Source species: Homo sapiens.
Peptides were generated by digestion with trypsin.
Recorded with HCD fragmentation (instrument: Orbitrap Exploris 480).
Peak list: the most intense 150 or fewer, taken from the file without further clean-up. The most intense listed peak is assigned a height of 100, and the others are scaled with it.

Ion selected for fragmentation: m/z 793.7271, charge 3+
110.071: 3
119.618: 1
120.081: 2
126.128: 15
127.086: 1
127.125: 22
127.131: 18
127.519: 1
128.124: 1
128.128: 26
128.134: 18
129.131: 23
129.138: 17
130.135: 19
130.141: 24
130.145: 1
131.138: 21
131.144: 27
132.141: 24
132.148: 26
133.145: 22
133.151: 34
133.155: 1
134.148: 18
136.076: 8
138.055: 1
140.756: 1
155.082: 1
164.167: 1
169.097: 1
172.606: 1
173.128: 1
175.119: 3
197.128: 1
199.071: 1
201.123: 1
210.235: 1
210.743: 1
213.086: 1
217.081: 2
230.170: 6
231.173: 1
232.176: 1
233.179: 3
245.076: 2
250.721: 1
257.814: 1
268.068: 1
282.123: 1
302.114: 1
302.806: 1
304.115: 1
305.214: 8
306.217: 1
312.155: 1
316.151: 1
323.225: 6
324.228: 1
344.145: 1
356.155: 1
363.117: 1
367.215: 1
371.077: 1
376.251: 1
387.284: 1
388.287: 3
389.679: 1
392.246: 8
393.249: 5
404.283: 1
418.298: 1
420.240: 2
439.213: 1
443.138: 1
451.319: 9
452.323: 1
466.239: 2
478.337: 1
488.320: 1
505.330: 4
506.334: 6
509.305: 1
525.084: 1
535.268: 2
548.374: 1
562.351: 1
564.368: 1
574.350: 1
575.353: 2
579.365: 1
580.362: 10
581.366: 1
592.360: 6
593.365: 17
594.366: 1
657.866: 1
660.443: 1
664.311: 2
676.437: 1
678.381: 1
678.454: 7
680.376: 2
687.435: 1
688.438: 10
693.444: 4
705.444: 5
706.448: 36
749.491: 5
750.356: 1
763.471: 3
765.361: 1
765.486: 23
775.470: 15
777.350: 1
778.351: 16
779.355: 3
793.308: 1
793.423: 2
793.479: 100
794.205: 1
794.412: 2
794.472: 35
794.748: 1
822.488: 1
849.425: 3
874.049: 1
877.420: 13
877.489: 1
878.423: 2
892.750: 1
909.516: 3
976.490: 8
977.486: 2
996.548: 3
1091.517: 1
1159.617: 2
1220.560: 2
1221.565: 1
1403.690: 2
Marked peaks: 451.319 y1 | 580.362 y2 | 693.444 y3 | 822.488 y4 | 909.516 y5 | 996.548 y6 | 1159.617 y7 | 1403.690 y9 | 420.240 b1 | 535.268 b2 | 664.311 b3 | 778.351 b4 | 877.420 b5 | 976.490 b6 | 1091.517 b7 | 1220.560 b8 | 562.351 y2-H2O | 849.425 y12-H2O 2+ | 392.246 a1 | 750.356 a4 | 304.115 int. SSE | 344.145 int. VN(deam)E | 136.076 imm(Y) | 305.214 tag ion | 126.128 reporter | 127.125 reporter | 127.131 reporter | 128.124 reporter | 128.128 reporter | 128.134 reporter | 129.131 reporter | 129.138 reporter | 130.135 reporter | 130.141 reporter | 130.145 reporter | 131.138 reporter | 131.144 reporter | 132.141 reporter | 132.148 reporter | 133.145 reporter | 133.151 reporter | 133.155 reporter | 134.148 reporter | 306.217 tag ion M+1 | 393.249 a1 M+1 | 452.323 y1 M+1 | 581.366 y2 M+1 | 779.355 b4 M+1 | 878.423 b5 M+1 | 977.486 b6 M+1 | 1221.565 b8 M+1
Ranked matches:
- (tmtpro)-DN(deam)ENVVN(deam)EYSSELEK(tmtpro), 0.99
PTMs: a TMTpro tag on the N-terminus, deamidation on N2, deamidation on N7 and a TMTpro tag on K15
Monoisotopic mass: 2378.1622 Da
Explained intensity: 57%
Source protein: Fibrinogen beta chain (FGB, P02675)
Protein positions: 164-178
Measured neutral mass: 2378.159 Da